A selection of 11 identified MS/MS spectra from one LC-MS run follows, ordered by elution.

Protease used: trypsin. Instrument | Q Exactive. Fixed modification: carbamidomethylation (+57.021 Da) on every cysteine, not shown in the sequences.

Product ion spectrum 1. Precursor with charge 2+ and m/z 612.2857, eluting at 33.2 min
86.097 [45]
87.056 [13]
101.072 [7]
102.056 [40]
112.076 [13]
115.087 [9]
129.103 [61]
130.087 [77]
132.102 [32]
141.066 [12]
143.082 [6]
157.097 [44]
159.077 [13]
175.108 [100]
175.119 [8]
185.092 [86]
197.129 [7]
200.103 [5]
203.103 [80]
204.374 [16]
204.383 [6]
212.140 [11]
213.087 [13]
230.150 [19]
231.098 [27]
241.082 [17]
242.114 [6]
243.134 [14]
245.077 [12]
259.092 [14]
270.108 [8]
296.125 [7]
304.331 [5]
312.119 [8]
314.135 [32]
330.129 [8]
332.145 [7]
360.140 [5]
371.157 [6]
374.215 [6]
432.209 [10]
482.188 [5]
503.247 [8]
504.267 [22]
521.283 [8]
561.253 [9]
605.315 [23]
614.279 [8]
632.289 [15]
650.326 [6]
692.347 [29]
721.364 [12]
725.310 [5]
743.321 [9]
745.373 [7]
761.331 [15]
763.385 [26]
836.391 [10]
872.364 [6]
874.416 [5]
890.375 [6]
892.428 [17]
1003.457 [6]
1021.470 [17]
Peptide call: TTEEASTKDEL 0.99
Stretches of unproven order: K8-E10
Ions assigned:
m/z 86.10: immonium L/I
m/z 102.06: immonium E
m/z 132.10: y1
m/z 141.07: internal AS-H2O
m/z 159.08: internal AS
m/z 175.11: a2
m/z 185.09: b2-H2O
m/z 203.10: b2
m/z 212.14: internal TK-H2O
m/z 213.09: internal TE-H2O
m/z 230.15: internal TK
m/z 231.10: internal TE
m/z 241.08: internal EE-H2O
m/z 243.13: y2-H2O
m/z 245.08: internal DE
m/z 259.09: internal EE
m/z 312.12: internal EEA-H2O
m/z 314.14: b3-H2O
m/z 330.13: internal EEA
m/z 332.15: b3
m/z 360.14: internal TEE
m/z 432.21: internal STKD
m/z 504.27: y4
m/z 605.32: y5
m/z 692.35: y6
m/z 745.37: y7-H2O
m/z 763.39: y7
m/z 874.42: y8-H2O
m/z 892.43: y8
m/z 1003.46: y9-H2O
m/z 1021.47: y9

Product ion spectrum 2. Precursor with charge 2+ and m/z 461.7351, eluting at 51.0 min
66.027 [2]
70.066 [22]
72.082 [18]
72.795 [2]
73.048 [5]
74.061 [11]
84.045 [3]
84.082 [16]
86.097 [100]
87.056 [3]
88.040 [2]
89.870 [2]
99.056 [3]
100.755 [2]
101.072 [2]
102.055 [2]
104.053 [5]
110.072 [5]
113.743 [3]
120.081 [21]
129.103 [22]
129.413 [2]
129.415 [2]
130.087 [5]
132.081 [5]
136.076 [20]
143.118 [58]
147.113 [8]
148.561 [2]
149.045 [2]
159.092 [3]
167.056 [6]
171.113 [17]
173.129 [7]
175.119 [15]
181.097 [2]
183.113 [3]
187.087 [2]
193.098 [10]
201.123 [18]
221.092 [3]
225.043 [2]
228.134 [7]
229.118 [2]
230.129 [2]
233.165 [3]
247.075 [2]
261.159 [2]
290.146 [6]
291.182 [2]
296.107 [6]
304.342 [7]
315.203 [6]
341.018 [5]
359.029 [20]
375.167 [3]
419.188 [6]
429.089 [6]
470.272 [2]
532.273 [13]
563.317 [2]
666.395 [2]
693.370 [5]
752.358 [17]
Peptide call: GLGYLEDR 0.98
Stretches of unproven order: G1-L2
Ions assigned:
m/z 84.05: immonium E-H2O
m/z 86.10: immonium L/I
m/z 88.04: immonium D
m/z 102.06: immonium E
m/z 136.08: immonium Y
m/z 143.12: a2
m/z 171.11: b2
m/z 175.12: y1
m/z 193.10: internal GY-CO
m/z 221.09: internal GY
m/z 228.13: b3
m/z 290.15: y2
m/z 419.19: y3
m/z 532.27: y4
m/z 752.36: y6

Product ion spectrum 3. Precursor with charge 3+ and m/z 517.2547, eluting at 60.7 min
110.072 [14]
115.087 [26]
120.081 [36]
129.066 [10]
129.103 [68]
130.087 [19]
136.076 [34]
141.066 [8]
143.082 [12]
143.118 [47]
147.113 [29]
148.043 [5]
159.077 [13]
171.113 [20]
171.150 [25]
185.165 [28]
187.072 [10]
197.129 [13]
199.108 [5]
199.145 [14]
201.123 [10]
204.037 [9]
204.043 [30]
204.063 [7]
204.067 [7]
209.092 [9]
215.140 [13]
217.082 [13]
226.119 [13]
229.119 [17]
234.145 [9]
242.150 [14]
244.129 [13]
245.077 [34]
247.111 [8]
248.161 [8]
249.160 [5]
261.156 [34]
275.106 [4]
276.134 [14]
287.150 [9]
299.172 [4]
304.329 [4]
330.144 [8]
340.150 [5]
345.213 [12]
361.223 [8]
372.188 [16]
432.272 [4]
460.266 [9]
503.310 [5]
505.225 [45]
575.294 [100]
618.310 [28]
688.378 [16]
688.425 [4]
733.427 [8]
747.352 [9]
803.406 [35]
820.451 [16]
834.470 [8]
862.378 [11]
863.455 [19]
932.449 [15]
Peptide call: FRGVDIDELDENK 0.99
Stretches of unproven order: F1-V4, D10-E11
Ions assigned:
m/z 120.08: immonium F
m/z 129.10: y1-H2O
m/z 130.09: y1-NH3
m/z 147.11: y1
m/z 244.13: y2-NH3
m/z 261.16: y2
m/z 287.15: b2-NH3
m/z 372.19: y3-H2O
m/z 432.27: a4
m/z 460.27: b4
m/z 505.23: y4
m/z 575.29: b5
m/z 618.31: y5
m/z 688.38: b6
m/z 747.35: y6
m/z 803.41: b7
m/z 862.38: y7
m/z 932.45: b8

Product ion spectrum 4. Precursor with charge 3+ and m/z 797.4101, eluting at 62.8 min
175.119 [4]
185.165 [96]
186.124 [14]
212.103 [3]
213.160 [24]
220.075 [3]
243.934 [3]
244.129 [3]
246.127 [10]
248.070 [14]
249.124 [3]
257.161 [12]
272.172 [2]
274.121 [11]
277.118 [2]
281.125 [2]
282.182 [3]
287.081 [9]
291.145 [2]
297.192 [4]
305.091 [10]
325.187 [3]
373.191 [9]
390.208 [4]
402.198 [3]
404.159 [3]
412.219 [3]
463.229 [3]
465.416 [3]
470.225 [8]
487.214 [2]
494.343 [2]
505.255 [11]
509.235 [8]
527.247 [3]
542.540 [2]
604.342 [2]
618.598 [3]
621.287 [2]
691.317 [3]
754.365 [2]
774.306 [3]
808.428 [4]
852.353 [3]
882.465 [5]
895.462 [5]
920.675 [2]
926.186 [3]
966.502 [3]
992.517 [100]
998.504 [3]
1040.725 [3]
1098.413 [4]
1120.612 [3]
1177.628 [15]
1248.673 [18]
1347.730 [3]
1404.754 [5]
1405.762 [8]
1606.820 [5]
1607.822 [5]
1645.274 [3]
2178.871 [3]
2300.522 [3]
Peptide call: VICSGPGLSDGVAGKPSGFTINTR 0.99
Stretches of unproven order: V1-I2, S4-L8, S9-D10, G18-F19, T20-I21, N22-T23
Ions assigned:
m/z 175.12: y1
m/z 185.17: a2
m/z 186.12: internal GK
m/z 212.10: internal GPG
m/z 213.16: b2
m/z 220.08: internal CS-CO
m/z 246.13: internal IC-CO
m/z 248.07: internal CS
m/z 249.12: internal FT
m/z 257.16: internal AGK
m/z 274.12: internal IC
m/z 287.08: internal CSG-H2O
m/z 305.09: internal CSG
m/z 325.19: internal GPGL
m/z 373.19: b3
m/z 390.21: y3
m/z 470.23: internal PGLSD
m/z 527.25: internal PGLSDG
m/z 604.34: y5
m/z 808.43: y7
m/z 895.46: y8
m/z 992.52: y9
m/z 1120.61: y10
m/z 1177.63: y11
m/z 1248.67: y12
m/z 1347.73: y13
m/z 1404.75: y14
m/z 1405.76: y14 13C
m/z 1606.82: y16
m/z 1607.82: y16 13C

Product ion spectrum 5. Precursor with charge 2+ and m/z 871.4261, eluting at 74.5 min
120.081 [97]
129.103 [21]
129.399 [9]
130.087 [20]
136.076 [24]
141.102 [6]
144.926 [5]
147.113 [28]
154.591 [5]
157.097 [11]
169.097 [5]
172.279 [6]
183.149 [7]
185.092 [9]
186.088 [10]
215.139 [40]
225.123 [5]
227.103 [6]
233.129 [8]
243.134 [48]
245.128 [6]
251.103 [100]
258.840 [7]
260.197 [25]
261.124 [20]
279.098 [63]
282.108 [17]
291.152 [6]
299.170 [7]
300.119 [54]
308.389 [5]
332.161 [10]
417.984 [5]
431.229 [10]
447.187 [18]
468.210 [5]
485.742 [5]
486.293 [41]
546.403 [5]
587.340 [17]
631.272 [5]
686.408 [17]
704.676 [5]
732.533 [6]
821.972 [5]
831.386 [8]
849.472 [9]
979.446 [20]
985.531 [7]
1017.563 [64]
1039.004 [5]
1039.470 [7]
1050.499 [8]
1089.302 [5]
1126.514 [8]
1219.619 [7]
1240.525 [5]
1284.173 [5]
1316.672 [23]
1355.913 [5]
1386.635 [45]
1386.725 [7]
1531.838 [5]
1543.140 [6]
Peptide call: NYFPSDPAYVTPEIK isolated at M+1 0.90
Stretches of unproven order: N1-F3, S5-D6, P7-A8, P12-E13
Ions assigned:
m/z 120.08: immonium F
m/z 129.10: y1-H2O
m/z 130.09: y1-NH3
m/z 136.08: immonium Y
m/z 147.11: y1
m/z 260.20: y2
m/z 282.11: internal PSD-H2O
m/z 300.12: internal PSD
m/z 332.16: internal FPS
m/z 431.23: internal PAYV
m/z 447.19: internal FPSD
m/z 468.21: internal PSDPA
m/z 486.29: y4
m/z 587.34: y5
m/z 631.27: internal PSDPAY
m/z 686.41: y6
m/z 849.47: y7
m/z 1017.56: y9
m/z 1219.62: y11
m/z 1316.67: y12

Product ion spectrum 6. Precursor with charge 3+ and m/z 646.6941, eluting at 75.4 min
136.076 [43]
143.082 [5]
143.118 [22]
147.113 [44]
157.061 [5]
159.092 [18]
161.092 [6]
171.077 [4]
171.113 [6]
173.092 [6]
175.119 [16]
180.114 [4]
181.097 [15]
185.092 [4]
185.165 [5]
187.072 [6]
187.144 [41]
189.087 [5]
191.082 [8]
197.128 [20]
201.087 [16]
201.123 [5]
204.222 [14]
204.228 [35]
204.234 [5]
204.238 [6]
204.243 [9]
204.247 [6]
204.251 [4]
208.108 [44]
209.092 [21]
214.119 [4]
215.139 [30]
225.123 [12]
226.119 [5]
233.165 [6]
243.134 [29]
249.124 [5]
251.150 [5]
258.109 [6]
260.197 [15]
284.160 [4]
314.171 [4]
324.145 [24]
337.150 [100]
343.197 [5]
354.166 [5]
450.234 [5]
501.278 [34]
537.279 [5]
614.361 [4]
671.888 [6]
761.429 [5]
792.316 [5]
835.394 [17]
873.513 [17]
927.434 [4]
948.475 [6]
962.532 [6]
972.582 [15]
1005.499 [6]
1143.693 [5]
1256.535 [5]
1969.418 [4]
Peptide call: QPQLEAEGLVNLRETLK 0.90
Stretches of unproven order: Q1-P2, Q3-E5, A6-L9, N11-T15
Ions assigned:
m/z 147.11: y1
m/z 208.11: b2-H2O
m/z 209.09: b2-NH3
m/z 226.12: b2
m/z 258.11: internal AEG
m/z 260.20: y2
m/z 314.17: internal LEA
m/z 337.15: b3-NH3
m/z 450.23: b4-NH3
m/z 671.89: y12^2+
m/z 835.39: b8-H2O
m/z 873.51: y7
m/z 948.48: b9-H2O
m/z 972.58: y8

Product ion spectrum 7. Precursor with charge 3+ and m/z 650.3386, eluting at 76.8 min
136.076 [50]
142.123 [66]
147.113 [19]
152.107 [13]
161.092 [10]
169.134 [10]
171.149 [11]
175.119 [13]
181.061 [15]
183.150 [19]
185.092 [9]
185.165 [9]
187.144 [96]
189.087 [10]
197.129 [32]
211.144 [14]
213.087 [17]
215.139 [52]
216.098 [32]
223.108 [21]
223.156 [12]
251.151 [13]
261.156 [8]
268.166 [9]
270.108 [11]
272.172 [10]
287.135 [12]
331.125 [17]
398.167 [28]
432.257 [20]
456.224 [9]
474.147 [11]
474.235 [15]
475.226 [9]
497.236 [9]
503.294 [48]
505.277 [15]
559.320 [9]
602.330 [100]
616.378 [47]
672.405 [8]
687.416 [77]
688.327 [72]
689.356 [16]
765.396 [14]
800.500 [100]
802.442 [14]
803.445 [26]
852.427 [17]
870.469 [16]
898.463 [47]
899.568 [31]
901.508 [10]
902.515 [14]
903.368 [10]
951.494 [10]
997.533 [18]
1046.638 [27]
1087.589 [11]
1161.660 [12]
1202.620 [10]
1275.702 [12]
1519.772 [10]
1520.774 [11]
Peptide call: ITSQDENDFVLALAREK 0.99
Stretches of unproven order: I1-T2, S3-Q4, D5-E6, R15-E16
Ions assigned:
m/z 147.11: y1
m/z 187.14: a2
m/z 197.13: b2-H2O
m/z 215.14: b2
m/z 331.13: internal SQD
m/z 432.26: y3
m/z 474.15: internal DEND
m/z 503.29: y4
m/z 616.38: y5
m/z 687.42: y6
m/z 800.50: y7
m/z 899.57: y8
m/z 903.37: b8
m/z 1046.64: y9
m/z 1161.66: y10
m/z 1275.70: y11
m/z 1519.77: y13
m/z 1520.77: y13 13C

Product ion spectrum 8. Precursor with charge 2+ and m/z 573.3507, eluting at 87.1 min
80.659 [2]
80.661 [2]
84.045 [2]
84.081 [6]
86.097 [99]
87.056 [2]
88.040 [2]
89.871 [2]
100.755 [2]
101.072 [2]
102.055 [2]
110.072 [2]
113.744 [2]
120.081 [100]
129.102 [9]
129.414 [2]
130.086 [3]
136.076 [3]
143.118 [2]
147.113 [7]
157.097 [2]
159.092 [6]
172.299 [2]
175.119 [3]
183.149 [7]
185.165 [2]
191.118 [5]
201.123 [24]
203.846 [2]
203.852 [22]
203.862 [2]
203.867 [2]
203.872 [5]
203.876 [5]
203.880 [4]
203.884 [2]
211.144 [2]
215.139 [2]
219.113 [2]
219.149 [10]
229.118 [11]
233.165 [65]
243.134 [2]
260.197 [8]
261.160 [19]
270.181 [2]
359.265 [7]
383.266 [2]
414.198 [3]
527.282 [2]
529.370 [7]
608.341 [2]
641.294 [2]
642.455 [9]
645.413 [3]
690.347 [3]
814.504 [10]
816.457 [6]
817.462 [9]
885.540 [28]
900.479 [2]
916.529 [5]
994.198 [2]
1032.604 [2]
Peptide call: LFAGDLGLVLK 0.99
Stretches of unproven order: G4-D5, G7-L8
Ions assigned:
m/z 84.08: immonium K-NH3
m/z 86.10: immonium L/I
m/z 88.04: immonium D
m/z 120.08: immonium F
m/z 129.10: y1-H2O
m/z 130.09: y1-NH3
m/z 147.11: y1
m/z 191.12: internal FA-CO
m/z 201.12: internal DL-CO
m/z 219.11: internal FA
m/z 229.12: internal DL
m/z 233.17: a2
m/z 260.20: y2
m/z 261.16: b2
m/z 270.18: internal GLV
m/z 359.27: y3
m/z 383.27: internal LGLV
m/z 529.37: y5
m/z 642.46: y6
m/z 814.50: y8
m/z 885.54: y9
m/z 1032.60: y10

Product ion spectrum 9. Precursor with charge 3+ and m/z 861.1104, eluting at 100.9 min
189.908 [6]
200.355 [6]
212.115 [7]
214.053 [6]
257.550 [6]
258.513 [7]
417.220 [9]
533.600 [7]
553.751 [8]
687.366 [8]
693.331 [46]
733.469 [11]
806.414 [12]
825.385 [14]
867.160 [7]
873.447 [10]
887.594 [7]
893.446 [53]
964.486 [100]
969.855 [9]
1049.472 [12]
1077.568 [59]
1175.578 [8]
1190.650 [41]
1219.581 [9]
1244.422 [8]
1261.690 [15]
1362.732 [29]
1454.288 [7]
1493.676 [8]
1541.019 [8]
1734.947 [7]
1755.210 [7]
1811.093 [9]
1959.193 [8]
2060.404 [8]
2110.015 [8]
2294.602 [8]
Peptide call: GADVNRPDSHGITALLASIFENQR 0.99
Stretches of unproven order: G1-D8, S9-H10, F20-E21, N22-R24
Ions assigned:
m/z 417.22: y3
m/z 553.75: b11^2+
m/z 693.33: y5
m/z 806.41: y6
m/z 825.39: b8
m/z 893.45: y7
m/z 964.49: y8
m/z 1049.47: b10
m/z 1077.57: y9
m/z 1190.65: y10
m/z 1219.58: b12
m/z 1261.69: y11
m/z 1362.73: y12

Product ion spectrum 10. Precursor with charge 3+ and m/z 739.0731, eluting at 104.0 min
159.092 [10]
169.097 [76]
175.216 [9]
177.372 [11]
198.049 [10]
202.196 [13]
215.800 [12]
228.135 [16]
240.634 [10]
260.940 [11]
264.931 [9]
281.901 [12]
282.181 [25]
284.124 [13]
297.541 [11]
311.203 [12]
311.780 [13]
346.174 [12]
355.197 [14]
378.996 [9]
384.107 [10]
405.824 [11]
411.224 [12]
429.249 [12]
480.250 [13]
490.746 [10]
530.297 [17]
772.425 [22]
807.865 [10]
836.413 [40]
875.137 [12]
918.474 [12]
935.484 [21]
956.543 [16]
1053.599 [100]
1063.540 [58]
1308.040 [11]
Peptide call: GPGLEPEGVVAGVPALFTIYTK 0.90
Stretches of unproven order: G1-V9, A11-G12, A15-L16, F17-I19, Y20-K22
Ions assigned:
m/z 228.14: internal VAG
m/z 282.18: internal PAL
m/z 284.12: internal PEG
m/z 411.22: y3
m/z 429.25: internal PALF
m/z 530.30: internal PALFT
m/z 772.43: y6
m/z 836.41: b9
m/z 935.48: b10
m/z 956.54: y8
m/z 1053.60: y9
m/z 1063.54: b12

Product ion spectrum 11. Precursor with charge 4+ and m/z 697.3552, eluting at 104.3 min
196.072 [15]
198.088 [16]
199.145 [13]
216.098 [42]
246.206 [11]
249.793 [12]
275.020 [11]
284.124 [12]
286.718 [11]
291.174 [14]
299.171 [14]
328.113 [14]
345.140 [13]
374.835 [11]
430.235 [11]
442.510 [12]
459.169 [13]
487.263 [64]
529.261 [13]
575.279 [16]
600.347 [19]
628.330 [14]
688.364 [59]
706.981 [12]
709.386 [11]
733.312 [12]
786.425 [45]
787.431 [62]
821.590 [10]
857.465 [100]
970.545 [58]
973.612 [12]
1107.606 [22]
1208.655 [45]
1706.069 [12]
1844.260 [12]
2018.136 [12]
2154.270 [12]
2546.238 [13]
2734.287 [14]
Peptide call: AINTEVVGCSVDSVFTHLAWINTPR 0.90
Stretches of unproven order: A1-N3, T4-E5, V7-F15, N22-R25
Ions assigned:
m/z 198.09: internal NT-H2O
m/z 199.15: internal VV
m/z 216.10: internal NT
m/z 299.17: b3
m/z 345.14: internal NTE
m/z 487.26: y4
m/z 529.26: b5
m/z 600.35: y5
m/z 628.33: b6
m/z 709.39: b7-H2O
m/z 786.43: y6
m/z 857.47: y7
m/z 970.55: y8
m/z 1107.61: y9
m/z 1208.66: y10